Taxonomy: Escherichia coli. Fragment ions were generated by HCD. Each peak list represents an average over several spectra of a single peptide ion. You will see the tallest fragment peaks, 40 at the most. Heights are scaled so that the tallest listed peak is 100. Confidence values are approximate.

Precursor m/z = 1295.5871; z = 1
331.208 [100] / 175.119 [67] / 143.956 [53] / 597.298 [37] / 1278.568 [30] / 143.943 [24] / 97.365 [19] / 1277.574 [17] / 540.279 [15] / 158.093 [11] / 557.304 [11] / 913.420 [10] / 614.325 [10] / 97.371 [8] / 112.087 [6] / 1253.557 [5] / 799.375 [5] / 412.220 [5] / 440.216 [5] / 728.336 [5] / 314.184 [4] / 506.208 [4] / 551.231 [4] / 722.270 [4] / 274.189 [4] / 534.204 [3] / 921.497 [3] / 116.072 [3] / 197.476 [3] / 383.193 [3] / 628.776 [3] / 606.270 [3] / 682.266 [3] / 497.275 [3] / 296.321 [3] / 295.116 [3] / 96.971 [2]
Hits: {"YMANAMGPEGVR": 0.99}
PTMs: none
Calculated monoisotopic mass: 1294.5798 Da
Bond coverage: 7 of 11
Protein match: Enoyl-[acyl-carrier-protein] reductase [NADH] FabI (fabI, P0AEK4)
Marked peaks: imm. R-NH3 (112.087) | y(1) (175.119) | y(2) (274.189) | b(2) (295.116) | y(3) (331.208) | internal PEGV (383.193) | b(5) (551.231) | y(5) (557.304) | y(6)-NH3 (597.298) | y(6) (614.325) | b(6) (682.266) | b(7)-NH3 (722.270) | y(7)-NH3 (728.336) | y(8)-NH3 (799.375) | y(9)-NH3 (913.420) | parent-H2O (1277.574) | parent-NH3 (1278.568)